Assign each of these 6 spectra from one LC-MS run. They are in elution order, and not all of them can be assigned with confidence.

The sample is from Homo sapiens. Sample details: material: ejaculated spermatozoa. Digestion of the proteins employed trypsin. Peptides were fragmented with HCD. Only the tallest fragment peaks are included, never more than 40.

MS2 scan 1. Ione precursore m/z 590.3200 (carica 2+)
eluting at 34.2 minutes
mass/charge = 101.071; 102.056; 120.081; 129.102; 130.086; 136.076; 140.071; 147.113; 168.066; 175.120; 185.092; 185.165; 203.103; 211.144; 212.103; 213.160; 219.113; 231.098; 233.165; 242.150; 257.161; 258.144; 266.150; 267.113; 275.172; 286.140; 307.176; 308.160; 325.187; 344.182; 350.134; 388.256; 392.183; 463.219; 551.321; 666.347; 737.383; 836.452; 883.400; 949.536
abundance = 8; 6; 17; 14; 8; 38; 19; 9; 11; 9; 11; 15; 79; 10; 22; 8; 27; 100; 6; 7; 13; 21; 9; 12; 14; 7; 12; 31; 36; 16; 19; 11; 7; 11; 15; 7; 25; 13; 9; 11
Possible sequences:
1. TELVADYLQK | strong, 90%
PTMs: none; Elemental formula: C53H86N12O18; Bond coverage: 8 of 9; Species: Homo sapiens; Observed mass: 1178.625 Da
Annotated peaks: 101.071: Q immonium | 102.056: E immonium | 129.102: y1-18 | 130.086: y1-17 | 136.076: Y immonium | 147.113: y1 | 185.165: int(LV-28) | 203.103: a2 | 213.160: int(LV) | 231.098: b2 | 242.150: int(LQ) | 257.161: y2-18 | 258.144: y2-17 | 275.172: y2 | 286.140: int(VAD) | 344.182: b3 | 350.134: int(ADY) | 388.256: y3 | 392.183: int(DYL) | 463.219: int(ADYL) | 551.321: y4 | 666.347: y5 | 737.383: y6 | 836.452: y7 | 949.536: y8

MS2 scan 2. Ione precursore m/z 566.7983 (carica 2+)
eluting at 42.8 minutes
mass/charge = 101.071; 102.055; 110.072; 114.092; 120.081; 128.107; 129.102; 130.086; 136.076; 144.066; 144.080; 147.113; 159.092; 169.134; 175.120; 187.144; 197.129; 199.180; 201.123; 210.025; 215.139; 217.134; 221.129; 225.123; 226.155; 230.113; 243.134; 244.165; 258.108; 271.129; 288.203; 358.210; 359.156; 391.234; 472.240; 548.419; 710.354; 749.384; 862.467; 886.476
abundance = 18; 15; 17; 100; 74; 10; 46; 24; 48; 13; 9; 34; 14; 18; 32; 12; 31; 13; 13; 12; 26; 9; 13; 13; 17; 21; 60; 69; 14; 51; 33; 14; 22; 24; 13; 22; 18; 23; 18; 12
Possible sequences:
1. [+42.0106]-VELTQEFPK | very strong, 99%
PTMs: acetylation on the N-terminus; Elemental formula: C52H81N11O17; Bond coverage: 5 of 8; Species: Homo sapiens; Observed mass: 1131.582 Da
Annotated peaks: 101.071: Q immonium | 102.055: E immonium | 114.092: a1 | 120.081: F immonium | 129.102: y1-18 | 130.086: y1-17 | 147.113: y1 | 187.144: int(LT-28) | 197.129: int(LT-18) | 215.139: int(LT) | 226.155: y2-18 | 230.113: int(TQ) | 243.134: a2 | 244.165: y2 | 258.108: int(QE) | 271.129: b2 | 359.156: int(TQE) | 391.234: y3 | 472.240: int(ELTQ) | 749.384: y6 | 862.467: y7

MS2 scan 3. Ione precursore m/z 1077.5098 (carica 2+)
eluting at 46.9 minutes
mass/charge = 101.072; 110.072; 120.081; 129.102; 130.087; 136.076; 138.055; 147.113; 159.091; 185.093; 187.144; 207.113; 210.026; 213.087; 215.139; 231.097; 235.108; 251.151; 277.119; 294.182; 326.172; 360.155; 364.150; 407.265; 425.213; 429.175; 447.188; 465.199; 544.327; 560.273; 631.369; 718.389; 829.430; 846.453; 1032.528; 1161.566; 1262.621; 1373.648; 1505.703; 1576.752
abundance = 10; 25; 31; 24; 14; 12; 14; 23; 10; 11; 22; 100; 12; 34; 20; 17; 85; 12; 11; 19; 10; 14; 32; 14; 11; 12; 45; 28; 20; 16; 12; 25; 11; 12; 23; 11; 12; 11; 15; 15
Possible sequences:
1. SFETLADQTEWQSSHLFK | very strong, 99%
PTMs: none; Elemental formula: C97H140N24O32; Bond coverage: 14 of 17; Species: Homo sapiens; Observed mass: 2153.005 Da
Annotated peaks: 101.072: Q immonium | 110.072: H immonium | 120.081: F immonium | 129.102: y1-18 | 130.087: y1-17 | 147.113: y1 | 159.091: W immonium | 187.144: int(TL-28) | 207.113: a2 | 213.087: int(ET-18) | 215.139: int(TL) | 231.097: int(ET) | 235.108: b2 | 251.151: int(HL) | 277.119: int(FE) | 294.182: y2 | 364.150: b3 | 407.265: y3 | 425.213: int(SSHL) | 447.188: b4-18 | 465.199: b4 | 544.327: y4 | 560.273: b5-18 | 718.389: y6 | 846.453: y7 | 1032.528: y8 | 1161.566: y9 | 1262.621: y10 | 1373.648: y11-17 | 1505.703: y12 | 1576.752: y13

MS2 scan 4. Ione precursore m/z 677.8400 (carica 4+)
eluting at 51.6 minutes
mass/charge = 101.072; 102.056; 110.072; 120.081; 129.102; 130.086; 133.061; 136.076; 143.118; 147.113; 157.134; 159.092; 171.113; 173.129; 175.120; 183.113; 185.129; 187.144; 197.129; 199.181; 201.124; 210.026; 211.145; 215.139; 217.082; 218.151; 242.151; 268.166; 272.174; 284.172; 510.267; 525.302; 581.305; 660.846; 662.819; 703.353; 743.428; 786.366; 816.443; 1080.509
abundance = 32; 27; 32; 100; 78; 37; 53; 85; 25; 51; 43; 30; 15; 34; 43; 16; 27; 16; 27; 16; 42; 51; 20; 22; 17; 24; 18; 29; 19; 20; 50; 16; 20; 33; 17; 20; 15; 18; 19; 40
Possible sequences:
1. LSNNVEELLQ[+0.9840]SSLSLGGQEQAPEHK | weak, 60%
2. LSNN[+0.9840]VEELLQSSLSLGGQEQAPEHK | very weak, 10%
3. LSNNVEELLQSSLSLGGQEQAPEHK as its M+1 isotope | very weak, 10%
4. LSN[+0.9840]NVEELLQSSLSLGGQEQAPEHK | very weak, 10%
Species: Homo sapiens; Observed mass: 2707.331 Da
Annotated peaks under the best match: 101.072: Q immonium | 102.056: E immonium | 110.072: H immonium | 129.102: y1-18 | 130.086: y1-17 | 147.113: y1 | 173.129: a2 | 183.113: b2-18 | 201.124: b2 | 284.172: y2 | 510.267: y4 | 581.305: y5 | 786.366: b7 | 1080.509: y10

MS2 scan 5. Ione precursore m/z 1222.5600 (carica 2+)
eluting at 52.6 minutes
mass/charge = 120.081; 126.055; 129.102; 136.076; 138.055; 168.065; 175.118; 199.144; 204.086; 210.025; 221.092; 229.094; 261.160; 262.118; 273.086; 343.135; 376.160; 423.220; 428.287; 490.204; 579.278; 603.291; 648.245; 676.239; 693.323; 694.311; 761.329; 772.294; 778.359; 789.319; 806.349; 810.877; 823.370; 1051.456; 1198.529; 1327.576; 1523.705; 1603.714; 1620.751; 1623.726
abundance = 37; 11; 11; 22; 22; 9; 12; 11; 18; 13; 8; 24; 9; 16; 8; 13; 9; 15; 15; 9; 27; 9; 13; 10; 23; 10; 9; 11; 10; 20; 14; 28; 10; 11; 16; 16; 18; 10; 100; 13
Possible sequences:
1. GYFNNNIPPVEFTQENPFC[+57.0215]R as its M+1 isotope | strong, 90%
PTMs: carbamidomethylation on C19; Elemental formula: C110H155N29O33S; Bond coverage: 9 of 19; Species: Homo sapiens; Observed mass: 2443.105 Da (M+1 peak)
Annotated peaks: 120.081: F immonium | 136.076: Y immonium | 175.118: y1 | 221.092: b2 | 229.094: int(NN) | 262.118: int(FN) | 343.135: int(NNN) | 376.160: int(FNN) | 423.220: int(PPVE) | 490.204: int(FNNN) | 579.278: y4 | 693.323: y5 | 806.349: b7-17 | 810.877: y13(2+) | 823.370: b7 | 1051.456: y8 | 1198.529: y9 | 1327.576: y10 | 1523.705: y12 | 1603.714: y13-17 | 1620.751: y13

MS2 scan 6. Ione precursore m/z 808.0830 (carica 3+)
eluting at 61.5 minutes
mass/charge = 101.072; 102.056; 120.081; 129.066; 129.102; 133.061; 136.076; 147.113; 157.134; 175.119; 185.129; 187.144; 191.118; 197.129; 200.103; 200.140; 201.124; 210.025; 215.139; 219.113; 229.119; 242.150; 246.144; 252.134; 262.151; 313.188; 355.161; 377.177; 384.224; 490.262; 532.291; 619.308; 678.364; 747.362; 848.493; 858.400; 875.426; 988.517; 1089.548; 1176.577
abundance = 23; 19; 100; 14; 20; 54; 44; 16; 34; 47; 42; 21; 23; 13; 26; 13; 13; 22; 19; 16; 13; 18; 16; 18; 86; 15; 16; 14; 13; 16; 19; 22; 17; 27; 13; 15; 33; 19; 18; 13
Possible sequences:
1. ALAQLFVNLM[+15.9949]ESTLQQELDSR | very strong, 99%
PTMs: oxidation on M10; Elemental formula: C104H172N28O36S; Bond coverage: 12 of 20; Species: Homo sapiens; Observed mass: 2421.227 Da
Annotated peaks: 101.072: Q immonium | 102.056: E immonium | 120.081: F immonium | 157.134: a2 | 175.119: y1 | 185.129: b2 | 187.144: int(TL-28) | 197.129: int(TL-18) | 200.103: int(AQ) | 201.124: int(LD-28) | 215.139: int(TL) | 229.119: int(LD) | 242.150: int(QL) | 262.151: y2 | 313.188: int(LAQ) | 377.177: y3 | 384.224: b4 | 490.262: y4 | 619.308: y5 | 747.362: y6 | 858.400: y7-17 | 875.426: y7 | 988.517: y8 | 1089.548: y9 | 1176.577: y10